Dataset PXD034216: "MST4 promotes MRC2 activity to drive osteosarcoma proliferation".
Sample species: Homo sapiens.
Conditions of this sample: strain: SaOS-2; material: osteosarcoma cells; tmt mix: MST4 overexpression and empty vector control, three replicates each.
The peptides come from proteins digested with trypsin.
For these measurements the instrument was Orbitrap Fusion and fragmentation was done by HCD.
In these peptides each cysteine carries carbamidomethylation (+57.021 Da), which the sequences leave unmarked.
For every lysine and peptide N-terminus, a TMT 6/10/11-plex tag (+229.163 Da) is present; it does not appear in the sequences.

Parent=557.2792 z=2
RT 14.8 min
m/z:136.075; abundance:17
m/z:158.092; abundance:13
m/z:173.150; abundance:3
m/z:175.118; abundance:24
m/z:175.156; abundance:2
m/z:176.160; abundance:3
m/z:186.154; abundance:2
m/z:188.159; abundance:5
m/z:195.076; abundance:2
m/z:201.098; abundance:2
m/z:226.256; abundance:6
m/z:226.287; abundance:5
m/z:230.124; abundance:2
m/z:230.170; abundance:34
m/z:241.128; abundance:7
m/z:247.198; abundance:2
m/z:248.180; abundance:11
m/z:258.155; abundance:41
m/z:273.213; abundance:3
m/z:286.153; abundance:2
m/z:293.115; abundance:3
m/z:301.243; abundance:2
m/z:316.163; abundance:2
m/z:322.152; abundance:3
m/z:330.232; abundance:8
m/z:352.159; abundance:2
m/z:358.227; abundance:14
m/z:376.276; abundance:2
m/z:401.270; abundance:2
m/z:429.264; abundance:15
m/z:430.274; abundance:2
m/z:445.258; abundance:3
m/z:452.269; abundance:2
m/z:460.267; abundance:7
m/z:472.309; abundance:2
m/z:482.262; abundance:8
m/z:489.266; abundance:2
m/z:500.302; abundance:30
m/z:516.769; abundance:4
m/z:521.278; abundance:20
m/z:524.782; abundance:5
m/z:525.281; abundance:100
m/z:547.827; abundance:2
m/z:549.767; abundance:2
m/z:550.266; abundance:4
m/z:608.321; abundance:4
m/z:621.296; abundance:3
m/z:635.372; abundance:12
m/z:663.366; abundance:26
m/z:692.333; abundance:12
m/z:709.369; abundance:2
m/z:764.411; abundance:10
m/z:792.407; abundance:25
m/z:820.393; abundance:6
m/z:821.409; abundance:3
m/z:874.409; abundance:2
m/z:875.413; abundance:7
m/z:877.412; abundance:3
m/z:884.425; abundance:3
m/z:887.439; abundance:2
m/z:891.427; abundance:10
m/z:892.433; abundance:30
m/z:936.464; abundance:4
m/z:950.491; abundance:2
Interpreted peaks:
136.075 Y immonium
158.092 y1-NH3
175.118 y1
230.170 whole tag
258.155 y2-CH4SO
322.152 y2
330.232 a1
358.227 b1
401.270 a2
429.264 b2
472.309 a3
500.302 b3
525.281 p-CH4SO^2
621.296 y5-CH4SO
635.372 a4
663.366 b4
692.333 y6-CH4SO
764.411 a5
792.407 b5
Matches:
1) QAAYEM[Oxidation]R (prob. 0.98)
Modified residues: oxidation on M6 | Monoisotopic mass: 1112.5487 Da | Share of listed intensity explained: 65% | Protein: 5'-3' exoribonuclease 2 (XRN2, Q9H0D6) | Residues: 459-465 | Species: Homo sapiens | Order taken from the database: none